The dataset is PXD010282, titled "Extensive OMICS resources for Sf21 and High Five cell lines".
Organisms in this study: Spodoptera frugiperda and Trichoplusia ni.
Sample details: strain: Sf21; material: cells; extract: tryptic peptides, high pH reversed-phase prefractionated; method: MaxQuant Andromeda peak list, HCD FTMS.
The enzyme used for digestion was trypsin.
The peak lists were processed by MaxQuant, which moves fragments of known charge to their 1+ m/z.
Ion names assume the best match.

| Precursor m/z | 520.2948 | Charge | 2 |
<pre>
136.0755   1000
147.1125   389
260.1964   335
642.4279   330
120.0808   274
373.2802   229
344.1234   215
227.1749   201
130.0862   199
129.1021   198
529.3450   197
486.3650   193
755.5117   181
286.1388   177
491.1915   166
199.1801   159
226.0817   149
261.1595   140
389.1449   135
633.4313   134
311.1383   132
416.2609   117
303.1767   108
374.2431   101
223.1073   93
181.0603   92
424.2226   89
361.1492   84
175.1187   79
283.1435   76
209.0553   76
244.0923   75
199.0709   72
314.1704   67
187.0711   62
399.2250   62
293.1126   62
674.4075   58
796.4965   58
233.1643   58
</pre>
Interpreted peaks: 136.08 [Imm-Y], 147.11 [y1], 260.20 [y2], 120.08 [Imm-F], 373.28 [y3], 227.17 [IL internal], 130.09 [y1-NH3], 129.10 [y1-H2O], 486.37 [y4], 199.18 [IL-CO internal], 226.08 [b2-H2O], 261.16 [FI internal], 389.14 [b3-H2O], 633.43 [y5], 311.14 [YF internal], 374.24 [FIL internal], 424.22 [YFI internal], 283.14 [YF-CO internal], 244.09 [b2], 796.50 [y6], 233.16 [FI-CO internal]
Candidates, best first:
  ENYFILLK (very strong, 99%)
Chemical formula: C51H78N10O13; Calculated monoisotopic mass: 1038.5750 Da; Mass error: +0.1 ppm; Cleavages seen: 6 of 7; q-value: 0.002; Measured neutral mass: 1038.575 Da; Order not shown by the fragments: E1-N2